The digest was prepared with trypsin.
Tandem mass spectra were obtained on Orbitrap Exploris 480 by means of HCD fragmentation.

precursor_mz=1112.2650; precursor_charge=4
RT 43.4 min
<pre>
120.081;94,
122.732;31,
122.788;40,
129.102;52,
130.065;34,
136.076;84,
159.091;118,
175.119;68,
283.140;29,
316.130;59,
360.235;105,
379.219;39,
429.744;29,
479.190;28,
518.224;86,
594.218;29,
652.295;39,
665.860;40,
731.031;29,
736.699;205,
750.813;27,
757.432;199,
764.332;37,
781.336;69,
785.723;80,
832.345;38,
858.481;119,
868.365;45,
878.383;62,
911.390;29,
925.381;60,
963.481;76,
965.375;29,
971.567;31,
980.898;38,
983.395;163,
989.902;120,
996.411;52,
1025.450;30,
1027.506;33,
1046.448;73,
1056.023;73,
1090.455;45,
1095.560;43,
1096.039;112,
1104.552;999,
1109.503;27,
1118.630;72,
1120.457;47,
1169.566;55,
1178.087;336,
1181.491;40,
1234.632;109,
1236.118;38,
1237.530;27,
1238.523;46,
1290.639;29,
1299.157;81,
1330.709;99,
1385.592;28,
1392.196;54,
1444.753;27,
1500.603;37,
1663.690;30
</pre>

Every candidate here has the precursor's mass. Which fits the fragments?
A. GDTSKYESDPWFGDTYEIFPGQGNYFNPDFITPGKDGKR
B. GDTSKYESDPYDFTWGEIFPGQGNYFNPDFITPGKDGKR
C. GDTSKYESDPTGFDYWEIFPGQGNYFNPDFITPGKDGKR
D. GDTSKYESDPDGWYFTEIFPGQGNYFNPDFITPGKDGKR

C
b and y ions matched: 28 for A, 28 for B, 36 for C and 28 for D.

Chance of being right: 0.99
Interpreted peaks:
120.081,F immonium
136.076,Y immonium
159.091,y4³⁺
175.119,y1
283.140,int. PGQ
316.130,int. WE
360.235,y3
379.219,y7²⁺
429.744,y8²⁺
479.190,int. YWE
518.224,int. PTGFD
594.218,int. DYWE
652.295,b6
665.860,y12²⁺
736.699,y20³⁺
750.813,b14²⁺
757.432,y7
781.336,b7
785.723,y21³⁺
832.345,b15²⁺
858.481,y8
868.365,b8
925.381,b16²⁺
963.481,y17²⁺
965.375,b9-H2O
971.567,y9
980.898,b17-H2O²⁺
983.395,b9
989.902,b17²⁺
1027.506,y18²⁺
1046.448,b18²⁺
1056.023,y19²⁺
1096.039,y20-NH3²⁺
1104.552,y20²⁺
1118.630,y10
1169.566,y21-NH3²⁺
1178.087,y21²⁺
1181.491,b11
1234.632,y22²⁺
1238.523,b12
1290.639,y23-NH3²⁺
1299.157,y23²⁺
1330.709,y12
1385.592,b13
1392.196,y24²⁺
1444.753,y13
1500.603,b14
1663.690,b15